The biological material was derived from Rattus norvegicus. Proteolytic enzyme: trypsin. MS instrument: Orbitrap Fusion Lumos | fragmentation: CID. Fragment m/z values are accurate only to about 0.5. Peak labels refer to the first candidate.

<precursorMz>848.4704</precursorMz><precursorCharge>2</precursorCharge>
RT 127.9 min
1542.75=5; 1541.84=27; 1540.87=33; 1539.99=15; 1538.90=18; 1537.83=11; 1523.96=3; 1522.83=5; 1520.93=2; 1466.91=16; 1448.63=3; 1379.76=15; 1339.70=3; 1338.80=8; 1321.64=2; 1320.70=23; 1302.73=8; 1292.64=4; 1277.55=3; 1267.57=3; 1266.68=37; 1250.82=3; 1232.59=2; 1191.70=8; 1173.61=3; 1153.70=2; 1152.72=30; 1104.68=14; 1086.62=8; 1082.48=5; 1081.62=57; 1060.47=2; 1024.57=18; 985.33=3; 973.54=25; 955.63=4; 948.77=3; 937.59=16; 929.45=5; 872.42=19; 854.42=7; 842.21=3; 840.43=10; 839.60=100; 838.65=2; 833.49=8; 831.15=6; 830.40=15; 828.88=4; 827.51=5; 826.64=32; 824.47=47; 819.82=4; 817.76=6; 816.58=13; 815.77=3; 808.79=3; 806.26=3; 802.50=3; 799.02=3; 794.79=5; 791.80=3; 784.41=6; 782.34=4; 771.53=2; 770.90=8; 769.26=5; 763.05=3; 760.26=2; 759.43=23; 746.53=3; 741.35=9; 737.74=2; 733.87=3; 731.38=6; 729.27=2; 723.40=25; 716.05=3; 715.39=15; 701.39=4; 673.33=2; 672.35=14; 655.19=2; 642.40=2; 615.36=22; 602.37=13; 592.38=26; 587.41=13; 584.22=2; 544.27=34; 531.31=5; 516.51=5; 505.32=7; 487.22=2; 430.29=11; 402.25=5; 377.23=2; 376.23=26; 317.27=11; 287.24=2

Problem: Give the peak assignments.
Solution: 317.27 b1, 376.23 y1, 377.23 y1 13C, 402.25 a2, 430.29 b2, 505.32 y2, 544.27 b3, 587.41 a4, 592.38 y3, 615.36 b4, 672.35 b5, 673.33 b5 13C, 723.40 y4, 741.35 b6-18, 759.43 b6, 760.26 b6 13C, 824.47 y5, 839.60 prec-18^2, 854.42 b7-18, 872.42 b7, 937.59 y6, 955.63 b8-18, 973.54 b8, 1024.57 y7, 1081.62 y8, 1082.48 y8 13C, 1086.62 b9-18, 1104.68 b9, 1152.72 y9, 1153.70 y9 13C, 1173.61 b10-18, 1191.70 b10, 1266.68 y10, 1267.57 y10 13C, 1292.64 a11, 1302.73 b11-18, 1320.70 b11, 1321.64 b11 13C, 1379.76 y11

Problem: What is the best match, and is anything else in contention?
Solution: [TMT6plex]-SLNAGSLTMSEK[TMT6plex] (0.99)